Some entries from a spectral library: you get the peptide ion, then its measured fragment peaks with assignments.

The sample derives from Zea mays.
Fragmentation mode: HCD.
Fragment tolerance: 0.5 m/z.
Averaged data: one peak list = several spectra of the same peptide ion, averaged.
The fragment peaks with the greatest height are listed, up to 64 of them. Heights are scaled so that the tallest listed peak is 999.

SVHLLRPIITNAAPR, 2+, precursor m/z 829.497
-----
110.27:153 = H immonium
120.26:181
129.22:277
136.11:196
147.12:281
175.19:255 = y1
185.15:197
197.14:154
201.10:167
202.11:217
215.20:202
225.10:160
243.05:236
251.16:156
255.14:615
272.16:249 = y2
277.10:156
306.17:219 = b3-H2O
310.14:448
311.12:278
324.17:786 = b3
326.10:188 = y3-NH3
328.11:315
354.09:278
372.13:438 = y7 2+
373.17:295
420.25:212
437.22:362 = b4
457.24:302
458.22:370
520.30:167
557.26:261
586.26:263
587.34:264
623.04:269 = b11 2+
658.34:212
670.70:197
685.45:239
688.34:262 = b6-H2O
689.38:263 = b6-NH3
706.47:218 = b6
728.08:310
749.46:999
784.43:224
787.52:181
807.60:310
811.41:584
814.51:176
821.13:713
883.44:342
884.46:153
952.54:981 = y9
953.53:380 = y9 iso1
1013.44:732
1014.43:426
1091.59:278 = y10-NH3
1204.64:415
1205.62:205
1317.79:284 = y12-NH3
1340.59:219
1341.63:189
1358.81:288 = a13
1386.80:370 = b13
1387.77:177 = b13 iso1
-----
Estimated probability: 99%

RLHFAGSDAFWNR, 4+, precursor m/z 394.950
-----
129.46:158
130.24:114
133.51:208
135.85:168 = b2 2+
136.70:211
137.56:216
138.41:89
147.17:116
157.08:96
158.07:110
159.09:544 = W immonium
160.06:72
170.08:221
175.16:452 = y1
187.25:73
191.16:79
199.22:216
204.23:70 = b3 2+
219.16:79
225.20:98
229.47:110
242.17:100 = a2
253.15:63 = b2-NH3
255.10:94
262.18:179
263.64:63
270.25:114 = b2
272.18:303 = y2-NH3
277.64:273 = b4 2+
278.30:79
284.24:69
289.22:368 = y2
299.31:83
313.30:341 = b5 2+
341.80:230 = b6 2+
371.35:68
375.27:123
376.25:118
379.31:111 = a3
385.30:81 = b7 2+
389.31:89 = b3-H2O
390.29:79
407.30:891 = b3
408.27:186 = b3 iso1
424.29:83
433.86:148 = b8-H2O 2+
441.29:82
442.97:723 = b8 2+
458.30:127 = y3-NH3
475.26:999 = y3
476.23:244 = y3 iso1
478.33:81 = b9 2+
526.42:136 = a4
554.50:209 = b4
555.43:61 = b4 iso1
563.40:340
597.46:67 = a5
622.42:130 = y4
625.43:120 = b5
676.56:179
682.44:76 = b6
812.62:70
884.56:383 = b8
885.53:118 = b8 iso1
-----
Estimated probability: 99%